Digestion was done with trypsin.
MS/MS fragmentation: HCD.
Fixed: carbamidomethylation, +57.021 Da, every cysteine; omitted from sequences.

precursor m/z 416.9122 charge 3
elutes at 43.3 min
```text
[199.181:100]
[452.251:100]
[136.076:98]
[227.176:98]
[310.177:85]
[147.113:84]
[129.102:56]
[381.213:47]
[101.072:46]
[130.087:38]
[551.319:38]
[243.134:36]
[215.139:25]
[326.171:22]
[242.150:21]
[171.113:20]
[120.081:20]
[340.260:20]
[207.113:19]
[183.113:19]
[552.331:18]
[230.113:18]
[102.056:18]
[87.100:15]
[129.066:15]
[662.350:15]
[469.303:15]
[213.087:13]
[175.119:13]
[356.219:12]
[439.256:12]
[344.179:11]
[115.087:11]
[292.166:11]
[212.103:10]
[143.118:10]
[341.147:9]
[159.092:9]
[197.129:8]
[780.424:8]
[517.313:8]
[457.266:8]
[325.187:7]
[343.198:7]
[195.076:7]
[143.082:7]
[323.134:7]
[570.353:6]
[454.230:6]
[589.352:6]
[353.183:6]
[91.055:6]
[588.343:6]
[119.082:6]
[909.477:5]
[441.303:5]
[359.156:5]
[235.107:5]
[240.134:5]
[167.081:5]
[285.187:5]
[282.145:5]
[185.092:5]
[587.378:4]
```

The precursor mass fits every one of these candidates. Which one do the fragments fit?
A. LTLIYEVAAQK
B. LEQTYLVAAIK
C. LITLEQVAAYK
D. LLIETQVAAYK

LLIETQVAAYK, option D. Tally of matched b and y ions: 3 for A, 2 for B, 8 for C and 11 for D.

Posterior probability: 0.99
Labelled peaks: 101.072 -> Imm-Q, 102.056 -> Imm-E, 115.087 -> int AA-CO, 129.102 -> y1-H2O, 130.087 -> y1-NH3, 136.076 -> Imm-Y, 143.082 -> int AA, 143.118 -> int VA-CO, 147.113 -> y1, 171.113 -> int VA, 199.181 -> a2, 207.113 -> int AY-CO, 212.103 -> int TQ-H2O, 215.139 -> int IE-CO, 227.176 -> b2, 230.113 -> int TQ, 235.107 -> int AY, 242.150 -> int VAA, 243.134 -> int IE, 292.166 -> y2-H2O, 310.177 -> y2, 326.171 -> int IET-H2O, 340.260 -> b3, 341.147 -> int ETQ-H2O, 344.179 -> int IET, 356.219 -> int LIE, 359.156 -> int ETQ, 381.213 -> y3, 452.251 -> y4, 457.266 -> int LIET, 469.303 -> b4, 551.319 -> y5, 570.353 -> b5, 662.350 -> y6-NH3, 780.424 -> y7, 909.477 -> y8